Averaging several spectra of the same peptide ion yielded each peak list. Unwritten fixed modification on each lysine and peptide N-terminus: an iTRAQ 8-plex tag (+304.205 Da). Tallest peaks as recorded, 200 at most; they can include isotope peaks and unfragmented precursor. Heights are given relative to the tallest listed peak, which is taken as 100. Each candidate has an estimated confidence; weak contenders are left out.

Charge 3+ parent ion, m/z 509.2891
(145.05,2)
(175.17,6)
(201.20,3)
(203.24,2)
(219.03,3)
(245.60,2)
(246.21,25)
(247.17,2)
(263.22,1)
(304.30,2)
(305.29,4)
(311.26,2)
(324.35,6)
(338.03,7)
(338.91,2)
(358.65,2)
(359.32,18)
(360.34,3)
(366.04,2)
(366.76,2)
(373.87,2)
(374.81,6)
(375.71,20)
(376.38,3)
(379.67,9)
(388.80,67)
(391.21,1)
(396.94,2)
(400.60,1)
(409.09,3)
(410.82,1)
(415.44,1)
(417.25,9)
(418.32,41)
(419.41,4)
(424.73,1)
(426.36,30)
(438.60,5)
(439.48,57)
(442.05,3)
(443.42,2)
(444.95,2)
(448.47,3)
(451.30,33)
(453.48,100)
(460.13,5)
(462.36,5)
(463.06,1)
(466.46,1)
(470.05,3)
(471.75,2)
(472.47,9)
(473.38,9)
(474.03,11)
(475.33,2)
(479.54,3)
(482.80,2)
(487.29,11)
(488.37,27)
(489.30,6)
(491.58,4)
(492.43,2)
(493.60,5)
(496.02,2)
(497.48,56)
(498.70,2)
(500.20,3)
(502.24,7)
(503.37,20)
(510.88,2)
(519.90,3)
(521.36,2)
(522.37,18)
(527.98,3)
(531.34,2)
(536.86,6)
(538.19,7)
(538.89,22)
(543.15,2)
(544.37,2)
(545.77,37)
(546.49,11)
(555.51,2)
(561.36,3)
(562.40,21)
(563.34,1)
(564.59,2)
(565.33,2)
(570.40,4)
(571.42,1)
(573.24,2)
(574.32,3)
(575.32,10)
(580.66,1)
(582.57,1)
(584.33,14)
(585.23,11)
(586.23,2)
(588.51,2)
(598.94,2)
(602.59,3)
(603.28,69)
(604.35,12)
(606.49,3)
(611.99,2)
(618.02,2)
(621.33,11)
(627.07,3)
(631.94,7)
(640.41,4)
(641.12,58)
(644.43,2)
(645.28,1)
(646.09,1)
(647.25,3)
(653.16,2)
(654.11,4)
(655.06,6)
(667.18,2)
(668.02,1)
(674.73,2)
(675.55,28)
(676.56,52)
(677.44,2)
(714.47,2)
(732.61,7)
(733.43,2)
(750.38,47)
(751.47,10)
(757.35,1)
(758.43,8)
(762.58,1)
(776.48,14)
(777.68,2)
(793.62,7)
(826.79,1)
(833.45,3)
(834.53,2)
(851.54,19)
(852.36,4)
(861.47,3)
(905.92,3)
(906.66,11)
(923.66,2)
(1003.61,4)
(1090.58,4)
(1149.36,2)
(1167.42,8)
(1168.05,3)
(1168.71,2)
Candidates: {"ISGLTFDELAR": "99%"}
Monoisotopic mass: 1524.8455 Da
Backbone bonds with an ion: 9 of 10
Protein match: Ferredoxin-dependent glutamate synthase 1, chloroplastic/mitochondrial (GLU1, Q9ZNZ7)
Species: Arabidopsis thaliana
Order taken from the database: S2-G3
Matched peaks:
y1+ 175.17
y2+ 246.21
y3+ 359.32
y4+ 488.37
y5+ 603.28
y6+ 750.38
y6++ 375.71
y7+ 851.54
y7++ 426.36
b1+ 418.32
b3+ 562.40
b4+ 675.55
b5+ 776.48
b5++ 388.80
b6++ 462.36
b8++ 584.33
b9++ 641.12
b10++ 676.56
y7-H2O++ 417.25
y8-H2O++ 474.03
y9-H2O+ 1003.61
b2-H2O+ 487.29
b6-H2O++ 453.48
b8-H2O++ 575.32
precursor-H2O+++ 503.37
y3+ iso1 360.34
b1+ iso1 419.41
y4+ iso1 489.30
b3+ iso1 563.34
y5+ iso1 604.35
y6+ iso1 751.47
b5+ iso1 777.68
y7+ iso1 852.36

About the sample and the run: The sample was prepared from Arabidopsis thaliana. Fragmentation method: CID. Fragments were measured at unit resolution, so match them within 0.5 m/z.